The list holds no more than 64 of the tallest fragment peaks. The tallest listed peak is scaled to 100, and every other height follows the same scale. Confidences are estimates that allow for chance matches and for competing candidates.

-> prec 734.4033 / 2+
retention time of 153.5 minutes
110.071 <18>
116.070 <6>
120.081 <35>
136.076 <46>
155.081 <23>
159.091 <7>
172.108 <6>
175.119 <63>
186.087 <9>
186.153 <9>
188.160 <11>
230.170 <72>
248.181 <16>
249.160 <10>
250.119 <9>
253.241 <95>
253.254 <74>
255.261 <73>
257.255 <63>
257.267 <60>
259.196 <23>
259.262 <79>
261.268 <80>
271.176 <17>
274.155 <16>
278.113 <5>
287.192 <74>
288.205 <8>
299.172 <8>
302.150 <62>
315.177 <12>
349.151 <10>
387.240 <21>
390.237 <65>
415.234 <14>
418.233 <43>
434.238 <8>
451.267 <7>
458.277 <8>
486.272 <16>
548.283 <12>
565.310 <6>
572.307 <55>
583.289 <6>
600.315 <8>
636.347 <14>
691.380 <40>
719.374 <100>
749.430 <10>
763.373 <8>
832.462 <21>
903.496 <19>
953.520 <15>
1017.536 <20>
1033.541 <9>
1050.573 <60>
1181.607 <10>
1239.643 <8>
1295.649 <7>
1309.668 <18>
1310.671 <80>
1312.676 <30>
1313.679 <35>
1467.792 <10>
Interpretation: (tmt)-GMPGFIANYLR (prob. 99%)
Elemental formula: C65[13C]4H107N16[15N]O16S; Theoretical neutral mass: 1466.7907 Da; Precursor mass error: +0.9 ppm; Intensity explained: 52%; Cleavages seen: 10 of 10; From protein: Wolfamin (MGAL_10B060138, A0A8B6EXV9); Precursor neutral mass: 1466.792 Da
Annotated peaks: 120.081 imm F | 136.076 imm Y | 175.119 y1 | 230.170 cleaved tag | 259.196 a1 | 271.176 y2-17 | 287.192 b1 | 288.205 y2 | 299.172 int. IAN | 302.150 int. PGF | 349.151 int. ANY | 390.237 a2 | 415.234 int. PGFI | 418.233 b2 | 434.238 y3-17 | 451.267 y3 | 486.272 int. PGFIA | 548.283 y4-17 | 565.310 y4 | 572.307 b4 | 600.315 int. PGFIAN | 636.347 y5 | 691.380 a5 | 719.374 b5 | 749.430 y6 | 832.462 b6 | 903.496 b7 | 953.520 y8 | 1017.536 b8 | 1033.541 y9-17 | 1050.573 y9 | 1181.607 y10 | 1467.792 parent

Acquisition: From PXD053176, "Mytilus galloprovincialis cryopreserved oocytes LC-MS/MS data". Organism of origin: Mytilus galloprovincialis. Sample conditions: material: oocytes; multiplexed conditions: seawater control, DMSO 1.5 M, ethylene glycol 1.5 M, each cryoprotectant with flash freezing or monitored slow freezing; fraction: 8. Digestion of the proteins employed trypsin. Source instrument: LTQ Orbitrap Elite.